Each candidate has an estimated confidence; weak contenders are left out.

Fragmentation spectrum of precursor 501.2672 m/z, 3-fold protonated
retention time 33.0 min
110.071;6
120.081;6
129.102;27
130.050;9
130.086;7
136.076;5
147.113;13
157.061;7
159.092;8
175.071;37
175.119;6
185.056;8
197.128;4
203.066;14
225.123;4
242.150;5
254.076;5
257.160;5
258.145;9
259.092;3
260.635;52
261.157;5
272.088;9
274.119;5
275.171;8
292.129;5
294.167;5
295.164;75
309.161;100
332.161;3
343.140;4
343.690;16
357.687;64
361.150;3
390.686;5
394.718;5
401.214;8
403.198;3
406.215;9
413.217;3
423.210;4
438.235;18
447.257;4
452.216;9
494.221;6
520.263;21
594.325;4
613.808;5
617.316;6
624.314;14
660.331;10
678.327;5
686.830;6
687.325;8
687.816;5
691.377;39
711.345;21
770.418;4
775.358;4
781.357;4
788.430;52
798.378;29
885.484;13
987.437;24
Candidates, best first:
1. HREPPPPPFSVNK (99%)
Modified residues: none
Chemical formula: C69H104N20O18
Monoisotopic mass: 1500.7837 Da
From protein: Inositol polyphosphate 5-phosphatase OCRL (OCRL, Q01968)
Species: Homo sapiens
Order taken from the database: H1-R2, S10-V11
Annotation: b5^2 (309.16), b6^2 (357.69), y7 (788.43), b4^2 (260.64), y6 (691.38), y1-H2O (129.10), b4 (520.26), y1 (147.11), y8 (885.48), b7^2 (406.22), y1-NH3 (130.09), b5 (617.32), immonium F (120.08), immonium H (110.07), y7^2 (394.72), b2 (294.17), y2 (261.16), y5 (594.33), y4 (447.26), b3 (423.21), y7-H2O (770.42), int(PFS) (332.16)
Likely co-fragmented peptide: DSSSWYQK (2+), giving b2 (203.07), y2 (275.17), y3 (438.24), y4 (624.31), y5 (711.35), y6 (798.38)

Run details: The sample originates from Homo sapiens. Fragmentation = HCD.